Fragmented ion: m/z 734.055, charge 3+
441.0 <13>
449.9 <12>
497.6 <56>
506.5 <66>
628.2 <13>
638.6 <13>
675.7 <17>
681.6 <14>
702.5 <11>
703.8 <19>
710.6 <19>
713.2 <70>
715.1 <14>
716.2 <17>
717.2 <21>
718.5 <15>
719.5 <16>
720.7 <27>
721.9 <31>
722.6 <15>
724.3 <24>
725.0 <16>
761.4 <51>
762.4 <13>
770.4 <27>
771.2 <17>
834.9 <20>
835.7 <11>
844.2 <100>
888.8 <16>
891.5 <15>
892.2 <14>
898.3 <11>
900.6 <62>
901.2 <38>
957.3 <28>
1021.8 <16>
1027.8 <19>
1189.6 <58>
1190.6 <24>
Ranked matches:
  ASEILFDGIKDIHTEAAIEK | near certain
Elemental formula: C98H158N24O33
Intensity explained: 63%
Bond coverage: 14 of 19
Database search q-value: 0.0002
Peak labels:
  449.9 y8(2+)
  506.5 y9(2+)
  628.2 y11(2+)
  638.6 y17(3+)
  681.6 y18(3+)
  710.6 y19(3+)
  713.2 y13(2+)
  720.7 b13(2+)
  761.4 y7
  762.4 y7 isotope
  770.4 y14(2+)
  771.2 b14(2+)
  835.7 b15(2+)
  844.2 y15(2+)
  898.3 y8
  900.6 y16(2+)
  957.3 y17(2+)
  1021.8 y18(2+)
  1027.8 b19(2+)
  1189.6 b11
  1190.6 b11 isotope

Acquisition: The study covers Bathymodiolus thermophilus and Bathymodiolus azoricus. The sample: material: gill tissue. The proteins were cleaved with trypsin. The fragment scans are low resolution (about ±0.5 m/z).